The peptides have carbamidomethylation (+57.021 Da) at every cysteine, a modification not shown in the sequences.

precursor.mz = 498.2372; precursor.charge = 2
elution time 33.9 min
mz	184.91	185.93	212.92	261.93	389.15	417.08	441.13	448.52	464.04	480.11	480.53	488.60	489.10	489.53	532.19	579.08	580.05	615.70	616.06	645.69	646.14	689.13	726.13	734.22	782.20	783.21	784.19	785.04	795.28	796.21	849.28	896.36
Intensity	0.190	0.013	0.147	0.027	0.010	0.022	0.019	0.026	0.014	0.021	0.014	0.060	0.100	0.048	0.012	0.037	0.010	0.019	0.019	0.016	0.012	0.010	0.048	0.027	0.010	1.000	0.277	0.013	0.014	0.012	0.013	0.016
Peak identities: y2 +DK = 261.93, y5 +DSD = 579.08, y6 +F = 726.13, y7 +G = 783.21, y8(2+) +I = 448.52, b2 +VI = 212.92, b4 +GF = 417.08, b7 +DSD = 734.22, a2 = 184.91, p-H2O(2+) = 489.10, y5 13C = 580.05, y7 13C = 784.19
Likeliest peptide: VIGFDSDDK (0.99)
Molecular formula: C43H66N10O17; Theoretical neutral mass: 994.4607 Da; Error: -0.9 ppm; Intensity explained: 84%; Backbone bonds with an ion: 5 of 8; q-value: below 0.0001

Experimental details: Organism(s): Rhizobium cf. leguminosarum. Recorded for this sample: material: whole cell lysate; treatment: sulfoquinovose. The peptides result from digestion with trypsin. Mass spectrometer: LTQ Orbitrap Elite. Fragmentation method: CID. Fragment masses are of low resolution, good to about 0.5 m/z.